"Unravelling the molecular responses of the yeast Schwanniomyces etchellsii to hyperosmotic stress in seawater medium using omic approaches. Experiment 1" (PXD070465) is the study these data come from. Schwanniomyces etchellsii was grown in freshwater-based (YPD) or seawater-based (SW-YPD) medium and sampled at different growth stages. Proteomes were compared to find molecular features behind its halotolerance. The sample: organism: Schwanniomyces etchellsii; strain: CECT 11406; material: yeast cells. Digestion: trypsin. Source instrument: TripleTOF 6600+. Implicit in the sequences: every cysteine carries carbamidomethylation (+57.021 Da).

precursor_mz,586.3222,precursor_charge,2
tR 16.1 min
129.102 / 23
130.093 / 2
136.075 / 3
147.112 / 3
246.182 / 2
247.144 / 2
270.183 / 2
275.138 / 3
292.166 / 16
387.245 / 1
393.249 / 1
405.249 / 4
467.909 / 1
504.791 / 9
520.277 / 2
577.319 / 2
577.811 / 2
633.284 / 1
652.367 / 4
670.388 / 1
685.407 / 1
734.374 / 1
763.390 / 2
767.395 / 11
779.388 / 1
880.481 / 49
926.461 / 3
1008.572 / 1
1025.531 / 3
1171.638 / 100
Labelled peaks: y1 +K = 147.112, y2 +V = 246.182, y3 +F = 393.249, y6 +STA = 652.367, y7 +D = 767.395, y8 +L = 880.481, y9 +K = 1008.572, y9^2 = 504.791, b2 +YK = 292.166, b3 +L = 405.249, b4 +D = 520.277, b7 +STA = 779.388, b8 +F = 926.461, b9 +V = 1025.531, y1-H2O = 129.102, b2-NH3 = 275.138, p-H2O^2 = 577.319, p-NH3^2 = 577.811, p = 1171.638, internal FV = 247.144, imm. Y = 136.075
ID: YKLDSTAFVK (confident)
PTMs: none | Chemical formula: C55H86N12O16 | Mass error: +1.2 ppm | Share of listed intensity explained: 95% | Residues whose order the peaks leave open: S5-A7